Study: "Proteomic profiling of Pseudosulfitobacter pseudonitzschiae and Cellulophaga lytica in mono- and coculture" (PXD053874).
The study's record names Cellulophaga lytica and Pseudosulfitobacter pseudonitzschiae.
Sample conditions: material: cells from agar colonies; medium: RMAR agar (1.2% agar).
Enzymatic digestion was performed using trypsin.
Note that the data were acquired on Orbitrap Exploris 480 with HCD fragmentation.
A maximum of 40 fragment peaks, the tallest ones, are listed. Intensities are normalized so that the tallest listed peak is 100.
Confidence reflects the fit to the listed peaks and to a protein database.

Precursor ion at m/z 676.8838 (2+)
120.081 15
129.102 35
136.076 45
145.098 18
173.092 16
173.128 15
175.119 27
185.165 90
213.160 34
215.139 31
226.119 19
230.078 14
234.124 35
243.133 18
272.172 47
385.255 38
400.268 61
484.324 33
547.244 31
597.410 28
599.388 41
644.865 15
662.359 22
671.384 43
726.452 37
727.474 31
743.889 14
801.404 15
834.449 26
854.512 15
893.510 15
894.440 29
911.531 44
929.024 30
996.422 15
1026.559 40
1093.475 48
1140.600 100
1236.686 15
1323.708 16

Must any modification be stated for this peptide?
No, nothing to report.

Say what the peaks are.
175.119 -> y1, 272.172 -> y2, 385.255 -> y3, 484.324 -> y4, 597.410 -> y5, 726.452 -> y6, 854.512 -> y7, 911.531 -> y8, 1026.559 -> y9, 1140.600 -> y10, 213.160 -> b2, 185.165 -> a2, 215.139 -> EI-CO internal, 230.078 -> ND internal, 243.133 -> EI internal

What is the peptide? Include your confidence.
{"VINDGQEIVLPR": "99%"}

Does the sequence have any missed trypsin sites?
None were missed.

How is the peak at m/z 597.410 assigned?
At m/z 597.410 the ion is y5, which denotes the last 5 residues (IVLPR), charge 1+.